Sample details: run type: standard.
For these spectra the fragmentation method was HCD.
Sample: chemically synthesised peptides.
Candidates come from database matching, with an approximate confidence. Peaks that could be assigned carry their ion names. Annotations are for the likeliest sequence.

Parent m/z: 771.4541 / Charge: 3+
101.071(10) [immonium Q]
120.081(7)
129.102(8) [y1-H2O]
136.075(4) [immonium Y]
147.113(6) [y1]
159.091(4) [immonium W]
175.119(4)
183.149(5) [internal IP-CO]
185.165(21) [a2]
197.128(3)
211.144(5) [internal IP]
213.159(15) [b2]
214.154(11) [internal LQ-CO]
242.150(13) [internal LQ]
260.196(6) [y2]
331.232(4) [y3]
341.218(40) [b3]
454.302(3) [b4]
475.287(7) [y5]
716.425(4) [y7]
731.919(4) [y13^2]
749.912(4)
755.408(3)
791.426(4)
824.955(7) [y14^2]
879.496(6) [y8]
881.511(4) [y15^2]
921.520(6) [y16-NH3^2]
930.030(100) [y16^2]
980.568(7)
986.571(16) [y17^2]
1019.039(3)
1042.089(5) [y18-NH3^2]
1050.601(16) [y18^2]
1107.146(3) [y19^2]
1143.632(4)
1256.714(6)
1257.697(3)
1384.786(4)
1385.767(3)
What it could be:
1. VLQIPLWSQRVIYLQGSALK	0.99
PTMs: none
Molecular formula: C109H178N28O27
Share of listed intensity explained: 86%
Neutral mass: 2311.340 Da
Residues whose order the peaks leave open: S8-I12, L14-Q15, G16-S17